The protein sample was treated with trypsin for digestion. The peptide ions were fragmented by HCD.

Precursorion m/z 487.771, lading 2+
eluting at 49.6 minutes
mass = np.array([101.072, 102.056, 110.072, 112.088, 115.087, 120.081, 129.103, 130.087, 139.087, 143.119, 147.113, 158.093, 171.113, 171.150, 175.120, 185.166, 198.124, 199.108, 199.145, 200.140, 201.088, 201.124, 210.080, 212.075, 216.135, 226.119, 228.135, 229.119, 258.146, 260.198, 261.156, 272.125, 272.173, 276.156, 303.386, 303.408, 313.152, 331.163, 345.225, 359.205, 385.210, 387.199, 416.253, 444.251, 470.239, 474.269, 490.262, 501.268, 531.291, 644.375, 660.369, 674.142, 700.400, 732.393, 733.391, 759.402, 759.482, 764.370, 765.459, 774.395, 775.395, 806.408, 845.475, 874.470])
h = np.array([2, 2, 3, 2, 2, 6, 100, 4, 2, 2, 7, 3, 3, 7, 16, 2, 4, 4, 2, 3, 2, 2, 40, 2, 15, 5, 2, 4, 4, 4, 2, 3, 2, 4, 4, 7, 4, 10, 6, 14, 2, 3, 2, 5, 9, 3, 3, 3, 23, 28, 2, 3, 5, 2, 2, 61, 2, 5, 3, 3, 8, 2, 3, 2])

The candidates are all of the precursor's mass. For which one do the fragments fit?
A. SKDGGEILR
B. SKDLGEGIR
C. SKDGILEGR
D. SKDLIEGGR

Chosen: B (SKDLGEGIR).

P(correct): 99%
Marked peaks: y1 = 175.120 | y3 = 345.225 | y4 = 474.269 | y5 = 531.291 | y6 = 644.375 | y7 = 759.402 | b2 = 216.135 | b3 = 331.163 | b4 = 444.251 | b5 = 501.268 | y1-NH3 = 158.093 | b2-H2O = 198.124 | b2-NH3 = 199.108 | b3-H2O = 313.152 | a4 = 416.253 | immonium E = 102.056 | immonium R-NH3 = 112.088